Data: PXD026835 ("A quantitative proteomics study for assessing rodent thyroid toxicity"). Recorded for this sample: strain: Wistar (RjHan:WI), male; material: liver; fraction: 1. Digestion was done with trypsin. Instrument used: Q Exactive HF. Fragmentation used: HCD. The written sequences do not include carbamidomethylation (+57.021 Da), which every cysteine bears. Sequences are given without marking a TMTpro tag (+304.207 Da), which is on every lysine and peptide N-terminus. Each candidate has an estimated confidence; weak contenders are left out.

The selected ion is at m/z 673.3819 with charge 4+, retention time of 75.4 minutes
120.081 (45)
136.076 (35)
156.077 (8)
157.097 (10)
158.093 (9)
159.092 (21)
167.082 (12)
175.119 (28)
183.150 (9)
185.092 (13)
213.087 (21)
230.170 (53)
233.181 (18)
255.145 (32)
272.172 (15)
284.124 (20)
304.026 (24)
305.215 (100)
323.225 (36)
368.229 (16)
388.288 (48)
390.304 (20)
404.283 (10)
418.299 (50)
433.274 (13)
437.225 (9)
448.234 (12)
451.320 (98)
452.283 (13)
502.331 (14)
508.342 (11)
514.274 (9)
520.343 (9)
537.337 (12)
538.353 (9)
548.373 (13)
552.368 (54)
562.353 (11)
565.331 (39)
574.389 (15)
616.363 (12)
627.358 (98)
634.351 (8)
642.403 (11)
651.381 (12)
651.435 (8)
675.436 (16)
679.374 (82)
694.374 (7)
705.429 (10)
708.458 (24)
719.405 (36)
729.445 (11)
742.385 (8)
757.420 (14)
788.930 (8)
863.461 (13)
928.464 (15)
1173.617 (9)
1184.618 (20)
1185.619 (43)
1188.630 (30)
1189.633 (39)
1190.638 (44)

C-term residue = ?
The residue is lysine (K).

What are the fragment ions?
451.320 = y1; 552.368 = y2; 651.435 = y3; 708.458 = y4; 565.331 = b2; 679.374 = b3; 863.461 = b5; 757.420 = b8++; 537.337 = a2; 651.381 = a3; 284.124 = int(PDA); 136.076 = Imm-Y; 159.092 = Imm-W; 305.215 = tag ion

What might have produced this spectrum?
{"PYNPSMSKPDAWGVTK": 0.90}

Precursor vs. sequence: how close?
Theory gives m/z 673.3753; the error is then +9.9 ppm.

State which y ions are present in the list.
y1, y2, y3 and y4.

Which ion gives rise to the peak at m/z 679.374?
Peak at m/z 679.374, assigned b3: the first 3 residues (PYN), charge 1+.

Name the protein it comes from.
Betaine--homocysteine S-methyltransferase 1 (Bhmt, O09171), residues 362 to 377; the same sequence is also encoded elsewhere (other genes: 1).